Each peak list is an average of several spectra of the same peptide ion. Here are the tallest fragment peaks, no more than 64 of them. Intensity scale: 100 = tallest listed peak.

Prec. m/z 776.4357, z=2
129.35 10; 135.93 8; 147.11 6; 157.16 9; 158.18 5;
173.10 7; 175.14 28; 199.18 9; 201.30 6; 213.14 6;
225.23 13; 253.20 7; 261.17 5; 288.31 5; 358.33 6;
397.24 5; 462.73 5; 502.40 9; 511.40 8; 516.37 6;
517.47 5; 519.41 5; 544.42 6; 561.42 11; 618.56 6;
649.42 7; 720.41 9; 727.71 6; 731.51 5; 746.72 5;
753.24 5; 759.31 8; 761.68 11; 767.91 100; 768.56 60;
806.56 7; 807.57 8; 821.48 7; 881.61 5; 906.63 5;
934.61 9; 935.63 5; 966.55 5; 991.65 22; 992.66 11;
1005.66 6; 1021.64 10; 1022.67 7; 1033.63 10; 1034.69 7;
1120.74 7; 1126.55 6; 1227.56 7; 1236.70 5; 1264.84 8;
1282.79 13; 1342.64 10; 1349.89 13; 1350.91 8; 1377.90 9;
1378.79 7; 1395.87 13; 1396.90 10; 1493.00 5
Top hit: RLYQPYLVSGSIR [secure, 99%]
Molecular formula: C71H114N20O19
Intensity explained: 53%
Order not fixed by the main ion series: Y3-Q4, P5-Y6, G10-S11
Annotation:
y1	175.14
y2	288.31
y5	519.41
y6	618.56
y7	731.51
y9	991.65
y11	1282.79
y12	1395.87
b4	561.42
b6	821.48
b7	934.61
b8	1033.63
b9	1120.74
b12	1377.90
y1-H2O	157.16
y3-NH3	358.33
y5-NH3	502.40
b2-NH3	253.20
b4-NH3	544.42
a7	906.63
a8	1005.66
a11	1236.70
a12	1349.89
precursor-H2O^2	767.91
b7 isotope	935.63
y9 isotope	992.66
b8 isotope	1034.69
y12 isotope	1396.90

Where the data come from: Taxonomy: Zea mays. Tandem mass spectra were obtained by HCD. The fragment scans are low resolution (about ±0.5 m/z).